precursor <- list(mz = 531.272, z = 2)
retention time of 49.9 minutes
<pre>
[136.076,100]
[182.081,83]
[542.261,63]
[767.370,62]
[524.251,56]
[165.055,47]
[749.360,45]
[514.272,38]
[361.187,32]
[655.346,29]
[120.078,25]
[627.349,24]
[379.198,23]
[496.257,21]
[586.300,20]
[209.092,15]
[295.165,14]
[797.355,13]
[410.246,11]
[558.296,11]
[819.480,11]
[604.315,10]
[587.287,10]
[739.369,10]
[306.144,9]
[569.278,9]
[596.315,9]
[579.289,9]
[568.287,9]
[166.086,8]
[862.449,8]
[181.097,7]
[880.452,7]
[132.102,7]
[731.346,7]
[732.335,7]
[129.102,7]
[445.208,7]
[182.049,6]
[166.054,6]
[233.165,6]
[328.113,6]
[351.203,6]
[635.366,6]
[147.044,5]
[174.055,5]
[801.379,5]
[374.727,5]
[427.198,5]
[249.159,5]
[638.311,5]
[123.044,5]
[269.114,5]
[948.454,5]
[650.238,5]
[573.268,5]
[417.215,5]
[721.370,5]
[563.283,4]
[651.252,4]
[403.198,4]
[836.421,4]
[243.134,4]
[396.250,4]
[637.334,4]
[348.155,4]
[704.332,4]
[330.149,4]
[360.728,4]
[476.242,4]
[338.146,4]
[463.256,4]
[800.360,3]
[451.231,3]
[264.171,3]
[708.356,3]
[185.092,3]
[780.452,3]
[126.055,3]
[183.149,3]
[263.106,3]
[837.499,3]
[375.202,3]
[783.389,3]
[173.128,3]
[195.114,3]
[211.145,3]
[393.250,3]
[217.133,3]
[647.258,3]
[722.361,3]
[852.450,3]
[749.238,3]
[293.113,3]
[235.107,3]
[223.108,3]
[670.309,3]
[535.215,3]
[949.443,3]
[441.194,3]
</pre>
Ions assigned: 182.081 y1 +Y; 295.165 y2 +I; 739.369 y6; 836.421 y7 +P; 604.315 b6; 767.370 b7 +Y; 880.452 b8 +I; 721.370 y6-H2O; 209.092 b2-NH3; 306.144 b3-NH3; 403.198 b4-NH3; 586.300 b6-H2O; 587.287 b6-NH3; 749.360 b7-H2O; 862.449 b8-H2O; 348.155 internal PSY; 379.198 internal PPPS; 445.208 internal PPSY; 542.261 internal PPPSY; 558.296 internal PPSYI; 655.346 internal PPPSYI; 136.076 imm(Y)
Assignment: QPPPPSYIY
Estimated probability: 99%
Calculated monoisotopic mass: 1060.5229 Da
Bonds covered: 5 of 8
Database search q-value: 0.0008
Order not fixed by the main ion series: Q1-P2, P4-S6

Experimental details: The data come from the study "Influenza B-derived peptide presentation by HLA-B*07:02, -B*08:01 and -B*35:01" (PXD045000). Biological source: Homo sapiens. No protease was used to prepare these peptides. Data were collected on Q Exactive.